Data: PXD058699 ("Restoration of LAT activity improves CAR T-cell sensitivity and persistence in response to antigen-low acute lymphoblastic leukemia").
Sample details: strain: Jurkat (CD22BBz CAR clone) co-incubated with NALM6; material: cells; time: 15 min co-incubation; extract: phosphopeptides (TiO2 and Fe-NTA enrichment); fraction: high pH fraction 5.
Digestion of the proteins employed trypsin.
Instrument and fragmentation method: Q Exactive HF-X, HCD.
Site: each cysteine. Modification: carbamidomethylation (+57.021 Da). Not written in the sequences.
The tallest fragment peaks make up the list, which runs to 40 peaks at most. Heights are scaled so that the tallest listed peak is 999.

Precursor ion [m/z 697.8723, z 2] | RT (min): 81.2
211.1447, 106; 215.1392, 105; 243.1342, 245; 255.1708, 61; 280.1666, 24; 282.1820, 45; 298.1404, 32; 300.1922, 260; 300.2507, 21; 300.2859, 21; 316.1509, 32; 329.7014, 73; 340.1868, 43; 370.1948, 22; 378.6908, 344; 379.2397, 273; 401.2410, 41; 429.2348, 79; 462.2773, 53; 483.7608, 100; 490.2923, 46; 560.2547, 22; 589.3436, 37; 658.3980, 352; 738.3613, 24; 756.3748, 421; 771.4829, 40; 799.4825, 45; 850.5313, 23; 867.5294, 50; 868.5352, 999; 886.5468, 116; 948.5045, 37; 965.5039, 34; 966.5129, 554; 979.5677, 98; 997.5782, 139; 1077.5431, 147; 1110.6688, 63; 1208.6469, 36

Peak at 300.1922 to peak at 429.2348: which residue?
gap=129.0426; residue=glutamate (E); residue mass=129.0426

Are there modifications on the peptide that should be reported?
Yes, the peptide is modified: phosphorylation on T9 and a heavy SILAC label on R12.

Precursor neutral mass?
1393.730 Da [(m/z − 1.00728) × 2].

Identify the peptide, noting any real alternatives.
SVIEPLPVT(+79.97)PTR(+6.02) (firm, 98%)

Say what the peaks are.
ion	m/z
y3 +PTR(+6.02)	379.2397
y4 +T(+79.97)	560.2547
y6 +PV	756.3748
y6++	378.6908
y8 +PL	966.5129
y8++	483.7608
y10 +IE	1208.6469
b3 +SVI	300.1922
b4 +E	429.2348
y4-H3PO4	462.2773
y6-H3PO4	658.3980
y6-H2O	738.3613
y6-H3PO4++	329.7014
y7-H3PO4	771.4829
y8-H3PO4	868.5352
y8-H2O	948.5045
y9-H3PO4	997.5782
y9-H2O	1077.5431
y10-H3PO4	1110.6688
a4	401.2410
int. PL	211.1447
int. IE-CO	215.1392
int. IE	243.1342
int. IEP	340.1868

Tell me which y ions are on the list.
y3, y4, y6, y8 and y10.